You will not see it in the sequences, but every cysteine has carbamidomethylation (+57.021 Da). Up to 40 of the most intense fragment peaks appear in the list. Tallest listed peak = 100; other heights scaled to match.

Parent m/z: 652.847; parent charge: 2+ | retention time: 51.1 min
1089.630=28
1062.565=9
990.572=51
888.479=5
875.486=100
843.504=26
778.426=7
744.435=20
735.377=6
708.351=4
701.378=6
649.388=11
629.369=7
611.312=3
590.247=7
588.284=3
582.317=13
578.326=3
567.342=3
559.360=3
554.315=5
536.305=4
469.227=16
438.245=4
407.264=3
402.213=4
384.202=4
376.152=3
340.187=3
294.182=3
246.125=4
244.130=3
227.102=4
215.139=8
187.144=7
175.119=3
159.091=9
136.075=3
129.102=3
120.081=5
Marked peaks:
y2: 294.182
y3: 407.264
y4: 536.305
y5: 649.388
y6: 778.426
y7: 875.486
y7²⁺: 438.245
b3: 244.130
a2: 129.102
int(PEL): 340.187
int(PELE): 469.227
imm F: 120.081
imm W: 159.091
Call: VGSWPELELFK
Confidence in the match: 0.99
Could also be: none
Chemical formula: C63H93N13O17; Backbone bonds with an ion: 7 of 10; Protein match: Phosphoribosylformylglycinamidine cyclo-ligase (PPAR00522_LOCUS17058, A0A7S0VJZ2); Measured neutral mass: 1303.679 Da; Residues the ladder does not order: V1-S3, F10-K11

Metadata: Sample species: Polytomella sp. SAG 198.80. Sample conditions: strain: SAG 198.80; material: cells; medium: HAP medium with acetate (1 gC/L); time: exponential growth phase. Digest: trypsin. The mass spectrometer was Q Exactive HF.